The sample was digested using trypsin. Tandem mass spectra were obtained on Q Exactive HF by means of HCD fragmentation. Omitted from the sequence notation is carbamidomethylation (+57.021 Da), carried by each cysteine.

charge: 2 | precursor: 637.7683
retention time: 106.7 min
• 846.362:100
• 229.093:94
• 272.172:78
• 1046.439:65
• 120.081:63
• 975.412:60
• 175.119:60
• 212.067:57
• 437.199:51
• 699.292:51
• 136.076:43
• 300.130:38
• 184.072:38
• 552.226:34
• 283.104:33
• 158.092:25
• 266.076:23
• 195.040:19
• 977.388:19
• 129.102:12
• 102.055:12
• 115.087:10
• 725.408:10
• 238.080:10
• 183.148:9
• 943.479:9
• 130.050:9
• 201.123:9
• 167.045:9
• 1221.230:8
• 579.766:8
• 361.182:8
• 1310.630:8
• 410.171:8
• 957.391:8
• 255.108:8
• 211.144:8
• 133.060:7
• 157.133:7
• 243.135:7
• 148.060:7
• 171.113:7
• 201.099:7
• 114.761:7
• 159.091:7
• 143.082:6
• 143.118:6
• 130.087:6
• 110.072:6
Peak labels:
y1 +R	175.119
y3 +MM	437.199
y4 +D	552.226
y5 +F	699.292
y6 +F	846.362
y7 +E	975.412
y8 +A	1046.439
b2 +NN	229.093
b3 +A	300.130
y1-NH3	158.092
y7-H2O	957.391
b2-NH3	212.067
b3-NH3	283.104
a2	201.099
int. FFD	410.171
imm(E)	102.055
imm(F)	120.081
Assignment: NNAEFFDMMR (firm)
Mass error: +0.1 ppm | Share of listed intensity explained: 64% | Order not fixed by the main ion series: none